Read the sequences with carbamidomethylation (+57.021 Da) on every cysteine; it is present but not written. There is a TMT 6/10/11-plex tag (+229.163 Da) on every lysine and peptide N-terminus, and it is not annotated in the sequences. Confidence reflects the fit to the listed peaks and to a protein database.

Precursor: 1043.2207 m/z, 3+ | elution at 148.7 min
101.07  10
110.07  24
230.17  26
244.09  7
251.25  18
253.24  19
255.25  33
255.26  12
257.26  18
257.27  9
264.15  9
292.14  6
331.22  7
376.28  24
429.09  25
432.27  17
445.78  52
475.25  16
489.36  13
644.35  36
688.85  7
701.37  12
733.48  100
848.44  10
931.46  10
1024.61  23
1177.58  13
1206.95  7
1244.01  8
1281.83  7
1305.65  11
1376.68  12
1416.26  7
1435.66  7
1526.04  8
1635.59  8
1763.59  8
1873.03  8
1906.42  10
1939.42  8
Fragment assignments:
376.28,y1
489.36,y2
733.48,y4
1024.61,y7
331.22,b1
432.27,b2
644.35,b4
701.37,b5
848.44,b6
1177.58,b9
1305.65,b10
1376.68,b11
931.46,b7-H2O
244.09,internal DQ
292.14,internal PGH
101.07,immonium Q
110.07,immonium H
230.17,intact tag
Matches:
#1 TTPN[+0.9840]GFTLDQAIQTGVDNPGHPFIK, almost certain
Molecular formula: C135[13C]8H221N33[15N]2O43; Monoisotopic mass: 3126.6392 Da; Precursor mass error: +0.4 ppm; Cleavages seen: 12 of 24; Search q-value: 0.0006; Protein: Creatine kinase U-type, mitochondrial (A0A3Q2DYS4); Location: 78-102; Order taken from the database: P3-N4, T7-D9, I12-N18, P19-H21, P22-F23

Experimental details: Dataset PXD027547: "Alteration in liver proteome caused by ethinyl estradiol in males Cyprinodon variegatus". Species: Cyprinodon variegatus. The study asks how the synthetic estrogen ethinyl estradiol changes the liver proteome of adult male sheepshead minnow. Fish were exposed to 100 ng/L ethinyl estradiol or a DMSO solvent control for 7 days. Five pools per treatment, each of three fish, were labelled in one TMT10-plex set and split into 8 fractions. Sample conditions: run type: fraction series; material: liver; sex: male; TMT mix: 5 ethinyl estradiol 100 ng/L pools and 5 solvent control (DMSO) pools; time: 7 days exposure. The protease used was trypsin. The spectra were recorded on LTQ Orbitrap Elite.